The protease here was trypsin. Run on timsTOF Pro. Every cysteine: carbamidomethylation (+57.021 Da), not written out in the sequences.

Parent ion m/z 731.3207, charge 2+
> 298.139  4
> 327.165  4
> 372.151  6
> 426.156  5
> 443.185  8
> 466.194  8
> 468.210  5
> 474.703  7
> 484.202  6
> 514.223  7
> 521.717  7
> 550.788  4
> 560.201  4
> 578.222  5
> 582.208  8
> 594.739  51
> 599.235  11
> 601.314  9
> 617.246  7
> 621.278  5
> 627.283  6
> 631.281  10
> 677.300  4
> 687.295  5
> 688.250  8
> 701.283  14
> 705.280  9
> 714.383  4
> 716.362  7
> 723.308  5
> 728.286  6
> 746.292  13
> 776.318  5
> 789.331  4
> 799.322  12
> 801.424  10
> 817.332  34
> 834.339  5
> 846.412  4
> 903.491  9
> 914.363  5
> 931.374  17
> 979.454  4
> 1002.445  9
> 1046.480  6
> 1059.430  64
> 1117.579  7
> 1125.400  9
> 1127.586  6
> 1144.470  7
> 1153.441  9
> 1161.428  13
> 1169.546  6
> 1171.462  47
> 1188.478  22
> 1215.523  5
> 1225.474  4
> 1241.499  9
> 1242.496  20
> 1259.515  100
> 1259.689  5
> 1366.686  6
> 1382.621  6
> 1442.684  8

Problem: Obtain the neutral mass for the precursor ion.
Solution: Neutral mass = 2 × (m/z − 1.00728) = 1460.627 Da.

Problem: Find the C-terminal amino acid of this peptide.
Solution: A = alanine.

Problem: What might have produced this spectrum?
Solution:
1) EGPAEDFANQEAIA | 99%

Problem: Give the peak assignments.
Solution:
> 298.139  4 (int PAE)
> 327.165  4 (n/a)
> 372.151  6 (int NQE)
> 426.156  5 (n/a)
> 443.185  8 (int ANQE)
> 466.194  8 (b5-H2O)
> 468.210  5 (n/a)
> 474.703  7 (n/a)
> 484.202  6 (b5)
> 514.223  7 (n/a)
> 521.717  7 (n/a)
> 550.788  4 (n/a)
> 560.201  4 (n/a)
> 578.222  5 (n/a)
> 582.208  8 (n/a)
> 594.739  51 (n/a)
> 599.235  11 (b6)
> 601.314  9 (n/a)
> 617.246  7 (n/a)
> 621.278  5 (n/a)
> 627.283  6 (n/a)
> 631.281  10 (n/a)
> 677.300  4 (n/a)
> 687.295  5 (n/a)
> 688.250  8 (n/a)
> 701.283  14 (n/a)
> 705.280  9 (n/a)
> 714.383  4 (n/a)
> 716.362  7 (y7)
> 723.308  5 (n/a)
> 728.286  6 (b7-H2O)
> 746.292  13 (b7)
> 776.318  5 (n/a)
> 789.331  4 (n/a)
> 799.322  12 (b8-H2O)
> 801.424  10 (n/a)
> 817.332  34 (b8)
> 834.339  5 (n/a)
> 846.412  4 (n/a)
> 903.491  9 (n/a)
> 914.363  5 (n/a)
> 931.374  17 (b9)
> 979.454  4 (n/a)
> 1002.445  9 (n/a)
> 1046.480  6 (n/a)
> 1059.430  64 (b10)
> 1117.579  7 (n/a)
> 1125.400  9 (n/a)
> 1127.586  6 (n/a)
> 1144.470  7 (n/a)
> 1153.441  9 (n/a)
> 1161.428  13 (n/a)
> 1169.546  6 (n/a)
> 1171.462  47 (b11-NH3)
> 1188.478  22 (b11)
> 1215.523  5 (n/a)
> 1225.474  4 (n/a)
> 1241.499  9 (b12-H2O)
> 1242.496  20 (b12-NH3)
> 1259.515  100 (b12)
> 1259.689  5 (n/a)
> 1366.686  6 (n/a)
> 1382.621  6 (n/a)
> 1442.684  8 (n/a)

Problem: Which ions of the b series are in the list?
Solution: b5, b6, b7, b8, b9, b10, b11 and b12.

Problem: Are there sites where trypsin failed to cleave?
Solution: None present.